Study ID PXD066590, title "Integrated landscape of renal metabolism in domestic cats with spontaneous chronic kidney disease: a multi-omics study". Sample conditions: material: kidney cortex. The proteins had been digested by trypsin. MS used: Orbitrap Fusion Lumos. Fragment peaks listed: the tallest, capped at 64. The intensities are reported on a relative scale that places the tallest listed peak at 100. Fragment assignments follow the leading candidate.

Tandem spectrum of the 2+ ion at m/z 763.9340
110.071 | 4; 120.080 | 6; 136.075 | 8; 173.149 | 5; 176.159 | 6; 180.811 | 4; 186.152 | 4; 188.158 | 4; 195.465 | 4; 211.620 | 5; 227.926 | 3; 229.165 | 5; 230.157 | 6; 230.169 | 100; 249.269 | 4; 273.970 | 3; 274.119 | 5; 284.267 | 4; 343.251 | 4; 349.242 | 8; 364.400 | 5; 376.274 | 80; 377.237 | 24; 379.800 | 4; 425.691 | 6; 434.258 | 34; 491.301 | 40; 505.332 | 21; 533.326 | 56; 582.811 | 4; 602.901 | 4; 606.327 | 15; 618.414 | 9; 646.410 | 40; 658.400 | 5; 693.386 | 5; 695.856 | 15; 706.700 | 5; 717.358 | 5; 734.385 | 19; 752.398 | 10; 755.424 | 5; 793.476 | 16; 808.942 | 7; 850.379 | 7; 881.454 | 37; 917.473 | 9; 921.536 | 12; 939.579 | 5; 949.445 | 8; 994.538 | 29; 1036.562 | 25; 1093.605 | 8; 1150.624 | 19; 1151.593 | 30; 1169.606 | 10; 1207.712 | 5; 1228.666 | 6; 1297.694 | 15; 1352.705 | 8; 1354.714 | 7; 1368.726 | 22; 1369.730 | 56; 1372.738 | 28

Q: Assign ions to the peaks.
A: imm. F at 120.080 | cleaved tag at 230.169 | a1 at 349.242 | y1 at 376.274 | b1 at 377.237 | b2 at 434.258 | y2 at 491.301 | a3 at 505.332 | b3 at 533.326 | y3 at 606.327 | a4 at 618.414 | b4 at 646.410 | y4-NH3 at 717.358 | y4 at 734.385 | prec-NH3++ at 755.424 | b5 at 793.476 | y5 at 881.454 | b6 at 921.536 | y6 at 994.538 | b7 at 1036.562 | y7 at 1093.605 | y8 at 1150.624 | b8 at 1151.593

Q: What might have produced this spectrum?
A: (tmt)-FGVLFQDDK(tmt)
Confidence in the match: 0.99

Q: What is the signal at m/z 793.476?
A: The signal at m/z 793.476 is annotated b5: the first 5 residues (FGVLF), charge 1+.

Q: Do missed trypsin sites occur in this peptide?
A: Missed cleavages: none.